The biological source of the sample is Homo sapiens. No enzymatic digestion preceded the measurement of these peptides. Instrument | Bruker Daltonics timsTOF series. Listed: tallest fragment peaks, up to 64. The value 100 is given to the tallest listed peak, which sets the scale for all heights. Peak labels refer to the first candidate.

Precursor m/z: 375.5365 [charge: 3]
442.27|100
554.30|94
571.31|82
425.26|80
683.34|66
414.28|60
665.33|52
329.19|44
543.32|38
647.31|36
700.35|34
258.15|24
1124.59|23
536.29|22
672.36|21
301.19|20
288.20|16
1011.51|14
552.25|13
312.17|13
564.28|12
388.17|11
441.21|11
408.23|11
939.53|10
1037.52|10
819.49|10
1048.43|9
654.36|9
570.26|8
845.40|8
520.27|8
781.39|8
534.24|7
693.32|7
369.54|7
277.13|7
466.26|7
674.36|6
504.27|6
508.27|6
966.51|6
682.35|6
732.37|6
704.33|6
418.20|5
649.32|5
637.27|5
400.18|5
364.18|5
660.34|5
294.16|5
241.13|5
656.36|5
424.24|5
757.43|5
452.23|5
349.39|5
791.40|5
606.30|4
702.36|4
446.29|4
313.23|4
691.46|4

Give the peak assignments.
288.20 y2, 425.26 y3, 554.30 y4, 683.34 y5, 258.15 b2, 329.19 b3, 442.27 b4, 571.31 b5, 700.35 b6, 408.23 y3-17, 536.29 y4-18, 665.33 y5-18, 241.13 b2-17, 682.35 b6-18, 301.19 a3, 414.28 a4, 543.32 a5, 672.36 a6, 1124.59 parent, 294.16 int. HR, 552.25 int. EEHR

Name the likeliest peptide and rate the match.
TRALEEHRL (prob. 90%)

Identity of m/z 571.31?
The m/z 571.31 peak is b5, meaning the first 5 residues (TRALE), charge 1+.